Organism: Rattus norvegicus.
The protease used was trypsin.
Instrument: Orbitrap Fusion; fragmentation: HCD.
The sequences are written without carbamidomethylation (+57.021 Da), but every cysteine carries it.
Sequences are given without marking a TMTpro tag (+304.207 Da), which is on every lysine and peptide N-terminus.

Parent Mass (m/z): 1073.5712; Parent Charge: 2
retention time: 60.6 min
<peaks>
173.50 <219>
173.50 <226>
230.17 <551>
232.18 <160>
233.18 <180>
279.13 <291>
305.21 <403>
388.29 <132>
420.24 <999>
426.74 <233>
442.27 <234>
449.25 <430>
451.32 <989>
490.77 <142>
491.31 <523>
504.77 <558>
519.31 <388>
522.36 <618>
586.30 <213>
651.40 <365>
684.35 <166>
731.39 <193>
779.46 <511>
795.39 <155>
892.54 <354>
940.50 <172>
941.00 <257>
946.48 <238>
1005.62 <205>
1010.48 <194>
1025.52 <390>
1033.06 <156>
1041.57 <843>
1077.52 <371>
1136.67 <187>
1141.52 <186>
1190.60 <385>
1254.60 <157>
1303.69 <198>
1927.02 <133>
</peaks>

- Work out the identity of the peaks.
  420.24 → b1
451.32 → y1
1041.57 → precursor-CH4SO++
522.36 → y2
491.31 → a2
779.46 → y4
305.21 → tag ion
519.31 → b2
1190.60 → b9-CH4SO
1077.52 → b8-CH4SO
651.40 → y3
892.54 → y5
946.48 → b7-CH4SO
1005.62 → y6
1303.69 → b10-CH4SO
1010.48 → b7
731.39 → b4-CH4SO
1136.67 → y7
1141.52 → b8
1254.60 → b9
795.39 → b4

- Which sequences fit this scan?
  DVM[Oxidation]EGSAMLIQEAK
Confidence in the match: confident, 99%

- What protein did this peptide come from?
  Talin 2 (Tln2, D3ZA84), residues 1161 to 1174 (other genes whose proteins hold it: 1).

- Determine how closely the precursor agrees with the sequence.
  Calc. m/z 1073.5726, error -1.3 ppm.

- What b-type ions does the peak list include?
  b1, b2, b4, b7, b8 and b9.